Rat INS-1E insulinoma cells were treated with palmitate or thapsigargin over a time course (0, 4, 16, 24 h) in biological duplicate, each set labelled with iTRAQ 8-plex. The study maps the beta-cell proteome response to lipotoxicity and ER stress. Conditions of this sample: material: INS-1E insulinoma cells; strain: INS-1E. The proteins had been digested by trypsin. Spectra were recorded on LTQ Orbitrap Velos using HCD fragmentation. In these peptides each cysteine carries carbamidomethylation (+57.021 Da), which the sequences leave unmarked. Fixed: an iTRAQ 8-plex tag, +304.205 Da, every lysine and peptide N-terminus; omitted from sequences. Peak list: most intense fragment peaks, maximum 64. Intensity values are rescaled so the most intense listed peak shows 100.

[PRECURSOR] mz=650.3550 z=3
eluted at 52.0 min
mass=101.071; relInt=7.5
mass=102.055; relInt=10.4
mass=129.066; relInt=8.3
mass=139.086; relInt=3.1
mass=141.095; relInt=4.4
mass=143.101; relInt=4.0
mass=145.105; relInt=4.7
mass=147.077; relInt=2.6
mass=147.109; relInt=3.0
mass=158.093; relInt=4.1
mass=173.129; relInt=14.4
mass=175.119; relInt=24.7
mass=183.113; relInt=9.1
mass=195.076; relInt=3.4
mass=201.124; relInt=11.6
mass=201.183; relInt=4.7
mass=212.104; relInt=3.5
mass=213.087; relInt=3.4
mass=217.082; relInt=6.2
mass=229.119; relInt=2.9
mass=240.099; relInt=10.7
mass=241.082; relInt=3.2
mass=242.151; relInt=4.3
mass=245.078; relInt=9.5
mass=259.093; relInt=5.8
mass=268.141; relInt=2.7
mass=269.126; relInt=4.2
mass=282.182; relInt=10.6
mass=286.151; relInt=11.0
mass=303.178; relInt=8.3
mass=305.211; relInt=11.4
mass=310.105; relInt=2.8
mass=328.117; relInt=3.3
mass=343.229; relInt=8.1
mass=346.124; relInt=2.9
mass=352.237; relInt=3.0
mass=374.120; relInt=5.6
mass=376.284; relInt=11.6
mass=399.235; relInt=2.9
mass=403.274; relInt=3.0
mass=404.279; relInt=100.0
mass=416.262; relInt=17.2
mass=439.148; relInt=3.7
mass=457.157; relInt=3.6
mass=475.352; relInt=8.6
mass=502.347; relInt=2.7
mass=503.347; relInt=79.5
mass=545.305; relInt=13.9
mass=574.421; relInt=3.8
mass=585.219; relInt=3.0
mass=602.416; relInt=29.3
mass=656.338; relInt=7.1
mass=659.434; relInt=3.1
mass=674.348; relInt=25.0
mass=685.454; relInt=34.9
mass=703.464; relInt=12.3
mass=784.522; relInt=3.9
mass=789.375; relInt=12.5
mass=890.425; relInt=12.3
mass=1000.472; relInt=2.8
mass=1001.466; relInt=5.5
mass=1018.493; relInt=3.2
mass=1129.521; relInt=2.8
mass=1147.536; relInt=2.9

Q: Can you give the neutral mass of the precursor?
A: Applying (m/z − 1.00728) × 3 yields 1948.043 Da.

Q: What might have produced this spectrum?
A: {"VVVTVEQTDEELQR": "99%"}

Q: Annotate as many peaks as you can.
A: 101.071 = imm(Q), 102.055 = imm(E), 158.093 = y1-NH3, 173.129 = internal VT-CO, 175.119 = y1, 183.113 = internal VT-H2O, 201.124 = internal VT, 217.082 = internal TD, 229.119 = internal VE, 241.082 = internal EE-H2O, 242.151 = internal LQ, 245.078 = internal DE, 259.093 = internal EE, 286.151 = y2-NH3, 303.178 = y2, 305.211 = intact tag, 328.117 = internal TDE-H2O, 346.124 = internal TDE, 374.120 = internal DEE, 376.284 = a1, 399.235 = y3-NH3, 404.279 = b1, 416.262 = y3, 475.352 = a2, 503.347 = b2, 545.305 = y4, 574.421 = a3, 602.416 = b3, 656.338 = y5-H2O, 674.348 = y5, 685.454 = b4-H2O, 703.464 = b4, 784.522 = b5-H2O, 789.375 = y6, 890.425 = y7, 1000.472 = y8-H2O, 1001.466 = y8-NH3, 1018.493 = y8, 1129.521 = y9-H2O, 1147.536 = y9

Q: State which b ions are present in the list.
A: b1, b2, b3 and b4.

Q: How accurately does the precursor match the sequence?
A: The m/z calculates to 650.3546, so the error is +0.6 ppm.

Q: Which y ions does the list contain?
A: y1, y2, y3, y4, y5, y6, y7, y8 and y9.

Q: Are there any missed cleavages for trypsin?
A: Missed sites: 0.